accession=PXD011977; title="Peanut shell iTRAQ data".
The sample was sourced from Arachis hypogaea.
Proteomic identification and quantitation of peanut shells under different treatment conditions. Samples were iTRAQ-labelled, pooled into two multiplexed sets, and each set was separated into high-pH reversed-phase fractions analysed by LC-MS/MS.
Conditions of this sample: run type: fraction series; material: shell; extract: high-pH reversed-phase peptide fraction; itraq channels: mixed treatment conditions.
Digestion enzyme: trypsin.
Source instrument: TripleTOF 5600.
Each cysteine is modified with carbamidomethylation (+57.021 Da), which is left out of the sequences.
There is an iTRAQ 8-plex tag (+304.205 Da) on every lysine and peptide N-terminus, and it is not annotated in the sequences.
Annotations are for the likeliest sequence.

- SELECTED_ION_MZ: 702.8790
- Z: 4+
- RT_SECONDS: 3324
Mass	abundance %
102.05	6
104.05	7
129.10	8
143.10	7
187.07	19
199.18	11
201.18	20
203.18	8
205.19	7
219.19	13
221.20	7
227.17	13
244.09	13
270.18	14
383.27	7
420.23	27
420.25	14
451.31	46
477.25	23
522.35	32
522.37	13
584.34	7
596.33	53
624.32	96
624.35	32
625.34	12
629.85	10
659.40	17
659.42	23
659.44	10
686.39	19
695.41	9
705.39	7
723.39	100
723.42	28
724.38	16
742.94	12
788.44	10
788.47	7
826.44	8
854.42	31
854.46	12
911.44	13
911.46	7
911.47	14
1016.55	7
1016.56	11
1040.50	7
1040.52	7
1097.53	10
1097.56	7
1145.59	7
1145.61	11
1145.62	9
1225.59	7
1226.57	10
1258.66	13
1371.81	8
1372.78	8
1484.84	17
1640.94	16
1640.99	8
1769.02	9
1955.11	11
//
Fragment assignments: y1 +K 451.31, y2 +A 522.35, y3 +H 659.42, y4 +E 788.47, y6 +DL 1016.56, y7 +E 1145.61, y8 2+ +L 629.85, y8 3+ 420.23, y9 2+ +L 686.39, y10 +L 1484.84, y10 2+ 742.94, y12 +GV 1640.94, y14 +GA 1769.02, y16 +GE 1955.11, b1 +D 420.25, b3 +GF 624.32, b4 +V 723.39, b6 +MG 911.46, b7 +E 1040.50, b8 +G 1097.53, b10 +AG 1225.59, b4-H2O 705.39, a3 596.33, internal GE 187.07, internal LL-CO 199.18, internal LL 227.17, internal GEG 244.09, internal GVL 270.18, imm E 102.05, imm M 104.05
Shortlist:
1. DGFVMGEGAGVLLLEDLEHAK: secure, 99%
Mods: only the fixed ones
Chemical formula: C111[13C]14H202N30[15N]2O38S
Bond coverage: 18 of 20
Measured neutral mass: 2807.487 Da
Order taken from the database: G2-F3, D16-L17